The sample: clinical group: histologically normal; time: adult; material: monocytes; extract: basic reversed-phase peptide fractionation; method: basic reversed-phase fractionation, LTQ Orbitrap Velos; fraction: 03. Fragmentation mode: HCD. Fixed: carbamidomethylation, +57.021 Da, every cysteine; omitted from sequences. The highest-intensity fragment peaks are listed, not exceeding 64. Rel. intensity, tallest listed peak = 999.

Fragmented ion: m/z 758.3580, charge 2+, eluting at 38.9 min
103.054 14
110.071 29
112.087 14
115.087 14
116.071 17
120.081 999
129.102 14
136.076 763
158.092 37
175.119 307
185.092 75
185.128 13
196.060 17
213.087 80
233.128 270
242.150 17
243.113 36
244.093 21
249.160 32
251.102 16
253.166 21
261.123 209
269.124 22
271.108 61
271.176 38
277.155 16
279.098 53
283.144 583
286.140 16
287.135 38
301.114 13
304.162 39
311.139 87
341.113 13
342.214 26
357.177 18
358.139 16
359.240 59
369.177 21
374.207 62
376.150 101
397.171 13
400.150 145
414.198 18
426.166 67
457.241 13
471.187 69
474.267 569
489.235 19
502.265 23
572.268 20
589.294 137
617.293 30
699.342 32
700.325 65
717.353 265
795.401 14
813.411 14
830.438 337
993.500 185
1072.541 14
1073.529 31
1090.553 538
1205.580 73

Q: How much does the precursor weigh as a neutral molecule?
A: Applying (m/z − 1.00728) × 2 yields 1514.701 Da.

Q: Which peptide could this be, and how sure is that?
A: FYDPYLQDGIER (prob. 99%)

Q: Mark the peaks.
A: imm(F) 120.081 | imm(Y) 136.076 | a2 283.144 | y4 474.267 | y9 1090.553 | y7 830.438 | y1 175.119 | internal-PY-CO 233.128 | y6 717.353 | internal-PY 261.123 | y8 993.500 | y5 589.294 | internal-YDP 376.150 | b2 311.139 | internal-DP 213.087 | internal-DP-CO 185.092 | y10 1205.580 | b3 426.166 | y6-NH3 700.325 | internal-PYL 374.207 | internal-YD 279.098 | y2 304.162 | y2-NH3 287.135 | y1-NH3 158.092 | internal-YL-CO 249.160 | y6-H2O 699.342 | y9-NH3 1073.529 | internal-PYLQD 617.293 | internal-PYLQ 502.265 | internal-QD 244.093 | y5-NH3 572.268 | internal-DPYL 489.235 | internal-LQDG 414.198 | internal-LQD 357.177 | internal-LQ 242.150 | internal-YL 277.155 | internal-DGI 286.140 | internal-YD-CO 251.102 | imm(R-NH3) 112.087 | y7-NH3 813.411 | y9-H2O 1072.541 | internal-QDG 301.114 | y4-NH3 457.241

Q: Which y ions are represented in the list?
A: y1, y2, y4, y5, y6, y7, y8, y9 and y10.